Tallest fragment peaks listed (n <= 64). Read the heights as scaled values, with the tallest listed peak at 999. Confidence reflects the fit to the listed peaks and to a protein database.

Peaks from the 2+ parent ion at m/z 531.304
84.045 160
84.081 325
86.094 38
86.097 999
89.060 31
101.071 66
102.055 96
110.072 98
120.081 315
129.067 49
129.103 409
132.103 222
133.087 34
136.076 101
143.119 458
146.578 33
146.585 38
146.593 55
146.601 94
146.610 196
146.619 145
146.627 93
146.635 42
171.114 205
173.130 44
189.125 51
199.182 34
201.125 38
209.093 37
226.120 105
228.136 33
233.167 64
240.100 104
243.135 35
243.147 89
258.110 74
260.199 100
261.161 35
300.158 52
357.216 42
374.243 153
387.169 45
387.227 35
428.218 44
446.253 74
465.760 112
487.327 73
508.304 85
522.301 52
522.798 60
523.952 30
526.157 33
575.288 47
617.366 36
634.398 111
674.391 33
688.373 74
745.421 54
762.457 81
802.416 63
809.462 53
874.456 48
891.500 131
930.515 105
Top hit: GLEQFINKI [0.99]
Elemental formula: C49H80N12O14
Bonds covered: 7 of 8
Taxon: Homo sapiens
Neutral mass: 1060.593 Da
Fragment assignments: 84.045 (Imm-E-H2O), 84.081 (Imm-K-NH3), 86.097 (Imm-L/I), 101.071 (Imm-Q), 102.055 (Imm-E), 120.081 (Imm-F), 132.103 (y1+), 143.119 (a2+), 171.114 (b2+), 228.136 (internal-IN), 233.167 (internal-FI-CO), 240.100 (internal-EQ-H2O), 243.135 (internal-LE), 243.147 (internal-NK), 258.110 (internal-EQ), 260.199 (y2+), 261.161 (internal-FI), 300.158 (b3+), 357.216 (y3-NH3+), 374.243 (y3+), 428.218 (b4+), 446.253 (y7++), 465.760 (b8++), 487.327 (y4+), 522.301 (prec-H2O++), 522.798 (prec-NH3++), 575.288 (b5+), 617.366 (y5-NH3+), 634.398 (y5+), 688.373 (b6+), 762.457 (y6+), 802.416 (b7+), 891.500 (y7+), 930.515 (b8+)

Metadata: The sample is from Homo sapiens. Conditions of this sample: run type: fraction series; strain: SK-N-MC expressing HLA-A*02:01; material: cells; health: Ewing sarcoma; treatment: interferon gamma; dose: 100 IU/mL; time: 24 h; extract: HLA class I peptides (bb7.2 immunoprecipitation); fraction: 10. Protease treatment was omitted before the peptides were measured. The mass spectrometer used was Orbitrap Fusion, with HCD as the fragmentation method.